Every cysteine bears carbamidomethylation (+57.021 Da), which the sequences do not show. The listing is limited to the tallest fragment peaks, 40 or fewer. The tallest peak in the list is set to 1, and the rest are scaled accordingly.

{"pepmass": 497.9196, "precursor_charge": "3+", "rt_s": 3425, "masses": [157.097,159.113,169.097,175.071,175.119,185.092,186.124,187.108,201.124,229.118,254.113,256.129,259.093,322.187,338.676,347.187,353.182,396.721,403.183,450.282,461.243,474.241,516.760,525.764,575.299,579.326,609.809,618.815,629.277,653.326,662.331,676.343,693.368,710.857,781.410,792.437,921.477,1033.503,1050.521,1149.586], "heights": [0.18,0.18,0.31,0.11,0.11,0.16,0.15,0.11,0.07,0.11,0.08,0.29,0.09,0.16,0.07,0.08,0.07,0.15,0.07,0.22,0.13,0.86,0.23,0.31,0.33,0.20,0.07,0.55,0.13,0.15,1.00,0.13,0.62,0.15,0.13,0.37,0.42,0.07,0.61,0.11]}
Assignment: APSSVEEVNEKFR
Confidence: 0.99
Formula: C64H102N18O23
Matched intensity: 96%
Bond coverage: 12 of 12
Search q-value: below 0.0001
Protein: Glyceraldehyde-3-phosphate dehydrogenase (gap, O67161)
Residues: 251-263
Organism: Aquifex aeolicus
Order taken from the database: none
Peak identities: 157.097 [internal PS-CO], 159.113 [internal SV-CO], 169.097 [b2+], 175.071 [internal SS], 175.119 [y1+], 185.092 [internal PS], 187.108 [internal SV], 201.124 [internal VE-CO], 229.118 [internal VE], 256.129 [b3+], 259.093 [internal EE], 322.187 [y2+], 338.676 [y5-NH3++], 347.187 [y5++], 396.721 [y6++], 403.183 [internal SSVE], 450.282 [y3+], 461.243 [y7++], 474.241 [y12+++], 516.760 [y8-H2O++], 525.764 [y8++], 575.299 [y9++], 579.326 [y4+], 609.809 [y10-H2O++], 618.815 [y10++], 629.277 [internal PSSVEE], 653.326 [y11-H2O++], 662.331 [y11++], 676.343 [y5-NH3+], 693.368 [y5+], 710.857 [y12++], 792.437 [y6+], 921.477 [y7+], 1033.503 [y8-NH3+], 1050.521 [y8+], 1149.586 [y9+]

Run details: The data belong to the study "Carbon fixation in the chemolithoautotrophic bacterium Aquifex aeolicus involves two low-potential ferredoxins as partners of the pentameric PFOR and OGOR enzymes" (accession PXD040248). Sample: Aquifex aeolicus. Experimental condition: strain: VF5; material: cells; medium: SME mineral medium with H2/CO2 and thiosulfate; time: late exponential phase; extract: soluble fraction. Enzymatic digestion was performed using trypsin. Spectra were recorded on Q Exactive using HCD fragmentation.